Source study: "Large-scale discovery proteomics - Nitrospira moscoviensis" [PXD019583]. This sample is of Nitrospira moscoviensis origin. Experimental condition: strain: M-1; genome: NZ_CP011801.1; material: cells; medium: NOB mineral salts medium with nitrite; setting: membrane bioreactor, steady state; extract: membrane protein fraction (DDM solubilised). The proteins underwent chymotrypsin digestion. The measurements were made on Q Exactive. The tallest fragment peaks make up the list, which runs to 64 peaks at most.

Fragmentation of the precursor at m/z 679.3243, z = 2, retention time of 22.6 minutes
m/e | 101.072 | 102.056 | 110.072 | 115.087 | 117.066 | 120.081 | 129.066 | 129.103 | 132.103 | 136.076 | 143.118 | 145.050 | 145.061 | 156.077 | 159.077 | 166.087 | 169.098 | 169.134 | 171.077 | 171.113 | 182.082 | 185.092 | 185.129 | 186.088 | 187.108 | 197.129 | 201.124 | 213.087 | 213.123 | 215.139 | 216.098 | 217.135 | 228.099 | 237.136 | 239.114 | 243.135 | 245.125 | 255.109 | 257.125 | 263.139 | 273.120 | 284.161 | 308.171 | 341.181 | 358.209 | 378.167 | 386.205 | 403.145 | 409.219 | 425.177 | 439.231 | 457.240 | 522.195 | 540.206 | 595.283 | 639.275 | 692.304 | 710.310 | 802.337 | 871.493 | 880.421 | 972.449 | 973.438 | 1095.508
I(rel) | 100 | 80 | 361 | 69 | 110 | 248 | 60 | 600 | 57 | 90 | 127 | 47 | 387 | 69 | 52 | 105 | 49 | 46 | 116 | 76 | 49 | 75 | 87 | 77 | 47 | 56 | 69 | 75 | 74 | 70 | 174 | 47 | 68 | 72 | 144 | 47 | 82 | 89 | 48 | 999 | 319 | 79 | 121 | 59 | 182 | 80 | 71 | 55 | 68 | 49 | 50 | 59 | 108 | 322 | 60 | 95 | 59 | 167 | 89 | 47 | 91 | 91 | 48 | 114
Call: SGAGIAVHTGEDPF
Assignment confidence: low
Also possible: SGAGLAVHTGEDPF, low
Peaks accounted for under the best match:
  101.072 int GA-28
  102.056 immonium E
  110.072 immonium H
  117.066 a2
  120.081 immonium F
  129.066 int GA
  143.118 int GI-28
  145.061 b2
  159.077 int TG
  166.087 y1
  171.113 int GI
  185.092 int DP-28
  185.129 int IA
  186.088 int GAG
  213.087 int DP
  216.098 b3
  237.136 int VH
  239.114 int HT
  245.125 a4
  255.109 b4-18
  263.139 y2
  273.120 b4
  308.171 int AVH
  358.209 a5
  378.167 y3
  386.205 b5
  403.145 int TGED
  409.219 int AVHT
  425.177 int HTGE
  439.231 b6-18
  457.240 b6
  802.337 y7
  972.449 y9
  1095.508 b12